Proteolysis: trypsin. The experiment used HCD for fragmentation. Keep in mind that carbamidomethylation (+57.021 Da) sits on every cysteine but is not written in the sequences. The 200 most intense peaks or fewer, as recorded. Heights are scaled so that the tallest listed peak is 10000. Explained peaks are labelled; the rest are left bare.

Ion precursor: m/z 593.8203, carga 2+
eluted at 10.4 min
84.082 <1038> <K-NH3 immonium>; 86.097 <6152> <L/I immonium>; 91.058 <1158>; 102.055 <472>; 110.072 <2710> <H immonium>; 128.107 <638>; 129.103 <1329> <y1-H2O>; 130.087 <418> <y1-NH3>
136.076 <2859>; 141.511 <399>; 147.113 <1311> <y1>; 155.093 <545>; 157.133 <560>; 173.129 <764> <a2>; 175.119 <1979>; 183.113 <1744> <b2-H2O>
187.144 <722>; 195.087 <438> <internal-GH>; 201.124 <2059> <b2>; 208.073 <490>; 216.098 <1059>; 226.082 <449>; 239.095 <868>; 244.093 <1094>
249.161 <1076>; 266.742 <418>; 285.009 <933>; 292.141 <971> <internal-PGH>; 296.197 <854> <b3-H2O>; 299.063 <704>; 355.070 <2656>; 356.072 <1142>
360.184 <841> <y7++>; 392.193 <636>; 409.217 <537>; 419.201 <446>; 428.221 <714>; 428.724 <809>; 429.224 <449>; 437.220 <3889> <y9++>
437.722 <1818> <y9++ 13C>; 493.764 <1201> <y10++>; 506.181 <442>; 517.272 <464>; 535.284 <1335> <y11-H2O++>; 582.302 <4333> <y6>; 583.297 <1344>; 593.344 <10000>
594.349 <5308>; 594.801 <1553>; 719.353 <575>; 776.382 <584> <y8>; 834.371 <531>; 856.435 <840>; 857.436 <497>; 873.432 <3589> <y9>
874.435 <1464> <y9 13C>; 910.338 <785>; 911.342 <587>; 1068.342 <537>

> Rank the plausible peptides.
VTLPGHPGHGSK
Posterior probability: 99%

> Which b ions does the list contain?
b2.

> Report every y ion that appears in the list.
y1, y6, y7, y8, y9 and y10.